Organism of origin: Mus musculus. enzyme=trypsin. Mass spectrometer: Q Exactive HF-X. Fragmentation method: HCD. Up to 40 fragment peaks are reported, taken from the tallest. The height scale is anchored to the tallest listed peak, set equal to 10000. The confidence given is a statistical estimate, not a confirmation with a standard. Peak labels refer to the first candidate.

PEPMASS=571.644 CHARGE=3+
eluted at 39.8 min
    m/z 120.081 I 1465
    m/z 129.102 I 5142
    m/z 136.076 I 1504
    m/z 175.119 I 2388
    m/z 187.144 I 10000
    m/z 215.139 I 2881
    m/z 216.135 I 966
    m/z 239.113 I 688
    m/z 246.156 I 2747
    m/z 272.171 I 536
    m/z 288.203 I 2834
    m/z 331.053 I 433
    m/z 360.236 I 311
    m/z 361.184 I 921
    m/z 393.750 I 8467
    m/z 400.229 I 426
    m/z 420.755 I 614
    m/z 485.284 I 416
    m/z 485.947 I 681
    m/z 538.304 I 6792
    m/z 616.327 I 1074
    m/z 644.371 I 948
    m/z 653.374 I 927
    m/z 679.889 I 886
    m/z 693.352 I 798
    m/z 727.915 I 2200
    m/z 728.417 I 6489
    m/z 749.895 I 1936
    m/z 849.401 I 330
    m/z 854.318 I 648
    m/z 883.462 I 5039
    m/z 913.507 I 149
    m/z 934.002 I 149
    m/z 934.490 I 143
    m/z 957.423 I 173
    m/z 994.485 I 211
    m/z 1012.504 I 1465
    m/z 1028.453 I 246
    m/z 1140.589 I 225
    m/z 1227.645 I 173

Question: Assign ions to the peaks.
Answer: [(175.119, "y1"), (187.144, "a2"), (215.139, "b2"), (272.171, "y2"), (400.229, "y3"), (693.352, "y13 2+"), (749.895, "y14 2+"), (883.462, "y8"), (994.485, "y9-H2O"), (1012.504, "y9"), (1140.589, "y10")]

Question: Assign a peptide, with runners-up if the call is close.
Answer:
1) TILGTSKEPSLGEQPR (99%)

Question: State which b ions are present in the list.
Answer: b2.

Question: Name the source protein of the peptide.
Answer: Microtubule cross-linking factor 1 (Mtcl1, Q3UHU5), residues 303 to 318.